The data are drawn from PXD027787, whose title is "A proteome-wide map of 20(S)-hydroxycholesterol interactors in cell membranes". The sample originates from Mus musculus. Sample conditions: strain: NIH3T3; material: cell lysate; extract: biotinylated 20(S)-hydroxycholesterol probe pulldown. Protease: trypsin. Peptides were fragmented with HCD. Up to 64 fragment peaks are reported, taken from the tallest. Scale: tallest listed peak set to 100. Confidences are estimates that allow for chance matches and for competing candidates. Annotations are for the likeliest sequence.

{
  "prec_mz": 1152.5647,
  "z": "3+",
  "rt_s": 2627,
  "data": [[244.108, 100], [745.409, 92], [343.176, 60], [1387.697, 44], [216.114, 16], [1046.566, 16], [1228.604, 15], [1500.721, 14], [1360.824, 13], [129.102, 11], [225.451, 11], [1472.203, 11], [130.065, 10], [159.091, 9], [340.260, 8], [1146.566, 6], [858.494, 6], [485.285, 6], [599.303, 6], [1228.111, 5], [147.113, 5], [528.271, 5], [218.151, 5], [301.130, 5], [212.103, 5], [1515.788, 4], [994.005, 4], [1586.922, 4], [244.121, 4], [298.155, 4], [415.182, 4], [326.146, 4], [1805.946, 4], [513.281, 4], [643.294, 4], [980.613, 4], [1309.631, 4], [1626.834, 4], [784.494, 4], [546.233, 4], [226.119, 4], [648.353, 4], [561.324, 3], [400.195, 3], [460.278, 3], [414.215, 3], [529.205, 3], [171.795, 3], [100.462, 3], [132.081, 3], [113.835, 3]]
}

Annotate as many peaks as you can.
* 129.102 = y1-H2O
* 147.113 = y1
* 159.091 = Imm-W
* 212.103 = int. PN
* 216.114 = a2
* 218.151 = y2
* 244.108 = b2
* 326.146 = int. PNN
* 343.176 = b3
* 415.182 = int. PSTE
* 460.278 = y4
* 485.285 = a5
* 513.281 = b5
* 561.324 = y5
* 599.303 = int. PSTELA
* 643.294 = int. PEDSTI
* 648.353 = y6
* 745.409 = y7
* 858.494 = y8
* 994.005 = y18^2+
* 1046.566 = y10
* 1146.566 = y21^2+
* 1228.111 = y22^2+
* 1228.604 = y22^2+ isotope
* 1309.631 = y23^2+
* 1387.697 = y13
* 1472.203 = y26^2+
* 1500.721 = y27^2+
* 1515.788 = y14
* 1626.834 = y15-NH3

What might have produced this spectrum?
GWVLGPNNYYSFASQQQKPEDSTIPSTELAK
Certainty: almost certain, 99%

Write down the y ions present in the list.
y1, y2, y4, y5, y6, y7, y8, y10, y13, y14, y18, y21, y22, y23, y26 and y27.

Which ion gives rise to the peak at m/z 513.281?
Ion b5 is the peak at m/z 513.281: the first 5 residues (GWVLG), charge 1+.

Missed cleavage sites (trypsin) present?
Missed cleavages: none.

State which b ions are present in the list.
b2, b3 and b5.